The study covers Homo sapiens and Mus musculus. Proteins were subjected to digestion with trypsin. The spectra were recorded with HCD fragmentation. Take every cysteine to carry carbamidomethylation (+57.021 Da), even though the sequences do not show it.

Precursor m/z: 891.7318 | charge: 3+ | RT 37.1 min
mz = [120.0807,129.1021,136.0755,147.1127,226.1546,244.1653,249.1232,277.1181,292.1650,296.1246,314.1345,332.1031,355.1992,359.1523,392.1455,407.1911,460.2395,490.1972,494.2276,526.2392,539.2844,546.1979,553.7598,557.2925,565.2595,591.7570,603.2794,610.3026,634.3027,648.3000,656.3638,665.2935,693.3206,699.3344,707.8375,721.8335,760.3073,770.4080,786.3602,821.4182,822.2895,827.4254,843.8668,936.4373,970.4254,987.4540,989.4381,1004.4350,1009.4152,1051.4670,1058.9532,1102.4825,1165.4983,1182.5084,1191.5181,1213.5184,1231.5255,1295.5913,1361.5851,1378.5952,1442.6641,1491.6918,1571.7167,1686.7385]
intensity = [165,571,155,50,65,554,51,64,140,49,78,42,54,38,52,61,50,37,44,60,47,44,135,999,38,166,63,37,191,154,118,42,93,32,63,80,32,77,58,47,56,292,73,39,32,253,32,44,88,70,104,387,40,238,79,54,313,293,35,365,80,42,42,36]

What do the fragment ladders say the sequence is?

Precursor m/z 891.7318 at 3+ works out to 2672.174 Da neutral mass.

Starting from water plus a proton (19.018), the y series reads from the C-terminus:
y1 147.1127: +128.0949 = K
y2 244.1653: +97.0526 = P
y4 460.2395: +216.0742 = a gap that may be D + T, or E + S (this step gives no order)
y5 557.2925: +97.0530 = P
y6 656.3638: +99.0713 = V
y7 770.4080: +114.0442 = N
y8 827.4254: +57.0174 = G
y9 987.4540: +160.0286 = C(+57.02)
y10 1102.4825: +115.0285 = D
y11 1231.5255: +129.0430 = E
y12 1378.5952: +147.0697 = F
y13 1491.6918: +113.0966 = L/I
Step from the last y ion to MH+: 1181.49 = a gap, left open

Series: b; read from: N-terminus; start: a proton (1.007):
b2 292.1650: +291.1577 = a gap that may be K + Y (this step gives no order)
b3 407.1911: +115.0261 = D
b4 494.2276: +87.0365 = S
b5 565.2595: +71.0319 = A
b6 693.3206: +128.0611 = Q
b7 821.4182: +128.0976 = K
b8 936.4373: +115.0191 = D
b9 1051.4670: +115.0297 = D
b10 1182.5084: +131.0414 = M
b11 1295.5913: +113.0829 = L/I
b12 1442.6641: +147.0728 = F
b13 1571.7167: +129.0526 = E
b14 1686.7385: +115.0218 = D

Result: [291.1577 Da]DSAQKDDMLFEDCGNVP[216.0742 Da]PK, incomplete where a mass is shown. I and L are not distinguished.

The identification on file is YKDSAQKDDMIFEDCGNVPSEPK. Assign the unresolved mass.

291.1577: YK, 291.158 by calculation
216.0742: SE, 216.075 by calculation
Its calculated mass is 2672.173 Da, and the precursor gives 2672.174.

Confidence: 99%
What each peak is: 120.0807 -> immonium F | 129.1021 -> y1-H2O+ | 136.0755 -> immonium Y | 147.1127 -> y1+ | 226.1546 -> y2-H2O+ | 244.1653 -> y2+ | 249.1232 -> int. FE-CO | 277.1181 -> int. FE | 292.1650 -> b2+ | 296.1246 -> int. PSE-H2O | 314.1345 -> int. PSE | 332.1031 -> int. CGN | 355.1992 -> y3-H2O+ | 392.1455 -> int. FED | 407.1911 -> b3+ | 460.2395 -> y4+ | 490.1972 -> int. KDDM | 494.2276 -> b4+ | 526.2392 -> b9++ | 539.2844 -> y5-H2O+ | 557.2925 -> y5+ | 565.2595 -> b5+ | 591.7570 -> b10++ | 648.3000 -> b11++ | 656.3638 -> y6+ | 693.3206 -> b6+ | 721.8335 -> b12++ | 770.4080 -> y7+ | 786.3602 -> b13++ | 821.4182 -> b7+ | 827.4254 -> y8+ | 843.8668 -> b14++ | 936.4373 -> b8+ | 970.4254 -> y9-NH3+ | 987.4540 -> y9+ | 1009.4152 -> b17++ | 1051.4670 -> b9+ | 1058.9532 -> b18++ | 1102.4825 -> y10+ | 1182.5084 -> b10+ | 1191.5181 -> y21++ | 1213.5184 -> y11-H2O+ | 1231.5255 -> y11+ | 1295.5913 -> b11+ | 1378.5952 -> y12+ | 1442.6641 -> b12+ | 1491.6918 -> y13+ | 1571.7167 -> b13+ | 1686.7385 -> b14+